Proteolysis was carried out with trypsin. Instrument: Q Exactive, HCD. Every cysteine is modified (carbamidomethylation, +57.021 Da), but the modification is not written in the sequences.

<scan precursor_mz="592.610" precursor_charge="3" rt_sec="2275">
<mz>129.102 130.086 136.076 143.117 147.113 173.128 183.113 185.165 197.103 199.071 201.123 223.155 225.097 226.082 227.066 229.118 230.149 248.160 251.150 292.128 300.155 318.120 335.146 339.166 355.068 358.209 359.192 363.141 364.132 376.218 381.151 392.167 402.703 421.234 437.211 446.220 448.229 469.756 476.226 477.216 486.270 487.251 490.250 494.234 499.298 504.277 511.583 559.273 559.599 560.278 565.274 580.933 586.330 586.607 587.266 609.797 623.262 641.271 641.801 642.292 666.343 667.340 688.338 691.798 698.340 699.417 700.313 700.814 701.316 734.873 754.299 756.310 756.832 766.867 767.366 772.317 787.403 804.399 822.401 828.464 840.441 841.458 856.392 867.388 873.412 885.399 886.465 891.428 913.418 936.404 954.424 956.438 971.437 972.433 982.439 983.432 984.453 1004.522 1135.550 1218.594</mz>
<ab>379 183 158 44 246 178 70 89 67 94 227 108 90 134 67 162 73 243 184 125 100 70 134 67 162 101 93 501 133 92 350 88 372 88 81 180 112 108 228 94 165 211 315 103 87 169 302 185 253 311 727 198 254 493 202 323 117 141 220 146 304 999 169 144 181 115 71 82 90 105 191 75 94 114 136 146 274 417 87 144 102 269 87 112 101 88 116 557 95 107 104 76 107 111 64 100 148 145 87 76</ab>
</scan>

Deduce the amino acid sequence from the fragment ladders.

The precursor m/z of 592.610 at charge 3+ translates to a neutral mass of 1774.808 Da.

y series (read from the C-terminus; start 19.018, water plus a proton):
y1 147.113: +128.095 = K
y2 248.160: +101.047 = T
y3 376.218: +128.058 = Q
y4 504.277: +128.059 = Q
y5 667.340: +163.063 = Y
y6 804.399: +137.059 = H
y7 891.428: +87.029 = S
y8 1004.522: +113.094 = L/I
y9 1135.550: +131.028 = M
Remaining mass between the last y ion and MH+: 640.27 = residues left unassigned

Reading the b ions from the N-terminus, with a proton (1.007) as the start:
b 381.151: +380.144 = residues left unassigned
b 494.234: +113.083 = L/I
b 641.271: +147.037 = M(+15.99)
b 772.317: +131.046 = M
b 885.399: +113.082 = L/I
b 972.433: +87.034 = S

From these steps alone: {380.144}LM(+15.99)MLSHYQQTK. L is written for L/I.

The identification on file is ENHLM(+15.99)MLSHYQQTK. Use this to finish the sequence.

380.144: ENH, 380.144 by calculation
Total: 1774.813 Da calculated, 1774.808 Da from the precursor.

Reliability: 0.99
Fragment assignments:
- y1-H2O, 129.102
- y1-NH3, 130.086
- immonium Y, 136.076
- y1, 147.113
- int(LS-CO), 173.128
- int(LS-H2O), 183.113
- int(SH-CO), 197.103
- int(LS), 201.123
- int(HL-CO), 223.155
- int(SH), 225.097
- b2-H2O, 226.082
- b2-NH3, 227.066
- y2-H2O, 230.149
- y2, 248.160
- int(HL), 251.150
- int(YQ), 292.128
- y3-H2O, 358.209
- y3-NH3, 359.192
- b3-H2O, 363.141
- y3, 376.218
- b3, 381.151
- int(LM(+15.99)M), 392.167
- y6++, 402.703
- y7-H2O++, 437.211
- y7++, 446.220
- b4-H2O, 476.226
- y4-H2O, 486.270
- y4-NH3, 487.251
- b4, 494.234
- y4, 504.277
- y12+++, 511.583
- y9-H2O++, 559.273
- precursor-H2O+++, 586.607
- y10-CH4SO++, 609.797
- b5-H2O, 623.262
- b5, 641.271
- y10++, 641.801
- y11-CH4SO++, 666.343
- y5, 667.340
- b11-H2O++, 691.798
- y11++, 698.340
- b11++, 700.814
- b11++ isotope, 701.316
- y12-CH4SO++, 734.873
- b6-H2O, 754.299
- y12++, 766.867
- y12++ isotope, 767.366
- b6, 772.317
- y6, 804.399
- b7-H2O, 867.388
- y7-H2O, 873.412
- b7, 885.399
- y7, 891.428
- b8-H2O, 954.424
- b8, 972.433
- y8, 1004.522
- y9, 1135.550
- y10-CH4SO, 1218.594